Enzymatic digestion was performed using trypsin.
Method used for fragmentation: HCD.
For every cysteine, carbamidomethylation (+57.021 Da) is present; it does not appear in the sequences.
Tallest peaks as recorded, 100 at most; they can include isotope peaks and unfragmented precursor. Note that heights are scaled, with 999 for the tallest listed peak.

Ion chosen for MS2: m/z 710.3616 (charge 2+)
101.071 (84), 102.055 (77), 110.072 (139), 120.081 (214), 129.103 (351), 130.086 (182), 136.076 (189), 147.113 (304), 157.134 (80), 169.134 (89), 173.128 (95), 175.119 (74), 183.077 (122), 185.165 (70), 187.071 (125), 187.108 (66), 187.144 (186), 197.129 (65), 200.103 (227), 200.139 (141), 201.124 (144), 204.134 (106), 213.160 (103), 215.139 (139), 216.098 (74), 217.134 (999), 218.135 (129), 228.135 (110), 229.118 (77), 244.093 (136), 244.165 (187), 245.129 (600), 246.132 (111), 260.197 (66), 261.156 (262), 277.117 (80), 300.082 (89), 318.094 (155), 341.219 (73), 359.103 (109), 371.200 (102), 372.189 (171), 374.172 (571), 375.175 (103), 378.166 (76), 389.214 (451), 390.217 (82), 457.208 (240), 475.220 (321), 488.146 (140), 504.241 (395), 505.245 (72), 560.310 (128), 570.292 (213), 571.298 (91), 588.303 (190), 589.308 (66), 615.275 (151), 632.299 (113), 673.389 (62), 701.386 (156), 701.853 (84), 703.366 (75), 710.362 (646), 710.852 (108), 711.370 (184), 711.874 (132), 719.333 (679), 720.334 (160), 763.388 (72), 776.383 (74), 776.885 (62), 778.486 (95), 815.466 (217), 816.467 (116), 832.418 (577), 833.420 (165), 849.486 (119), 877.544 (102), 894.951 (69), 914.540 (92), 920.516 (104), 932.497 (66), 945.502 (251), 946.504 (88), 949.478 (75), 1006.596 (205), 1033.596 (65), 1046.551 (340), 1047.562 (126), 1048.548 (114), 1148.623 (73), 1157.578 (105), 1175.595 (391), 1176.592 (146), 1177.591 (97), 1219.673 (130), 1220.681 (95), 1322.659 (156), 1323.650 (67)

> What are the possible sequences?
{"PFETLLSQN[Deamidated]QGGK": "near certain"}

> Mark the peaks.
217.134 is a2, 719.333 is y7, 710.362 is prec++, 245.129 is b2, 832.418 is y8, 374.172 is b3, 389.214 is y4, 504.241 is y5, 1175.595 is y11, 129.103 is y1-H2O, 1046.551 is y10, 475.220 is b4, 147.113 is y1, 261.156 is y3, 945.502 is y9, 457.208 is b4-H2O, 120.081 is Imm-F, 570.292 is b5-H2O, 588.303 is b5, 187.144 is int(TL-CO), 130.086 is y1-NH3, 372.189 is y4-NH3, 833.420 is y8 13C, 720.334 is y7 13C, 701.386 is b6, 1322.659 is y12, 615.275 is y6-NH3, 1176.592 is y11 13C, 201.124 is int(LS), 215.139 is int(TL), 244.093 is int(QN[Deamidated]), 560.310 is a5, 1047.562 is y10 13C, 632.299 is y6, 246.132 is b2 13C, 204.134 is y2, 1157.578 is y11-H2O, 375.175 is b3 13C, 1177.591 is y11 13C2, 173.128 is int(LS-CO), 571.298 is b5-H2O 13C, 946.504 is y9 13C, 101.071 is Imm-Q, 701.853 is prec-NH3++, 390.217 is y4 13C, 277.117 is int(FE), 102.055 is Imm-E, 378.166 is int(FET), 216.098 is int(SQ), 505.245 is y5 13C, 187.108 is y2-NH3, 589.308 is b5 13C, 197.129 is int(TL-H2O), 673.389 is a6

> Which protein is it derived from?
Glutathione S-transferase P (GSTP1, P09211), residues 129 to 141.

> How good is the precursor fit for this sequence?
Compared with the calculated m/z (710.3594), the error amounts to +3.2 ppm.

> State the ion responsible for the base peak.
You are looking at a2 at m/z 217.134, which corresponds to the first 2 residues (PF), charge 1+, minus CO.

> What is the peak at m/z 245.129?
The ion observed at m/z 245.129 is b2. It represents the first 2 residues (PF), charge 1+.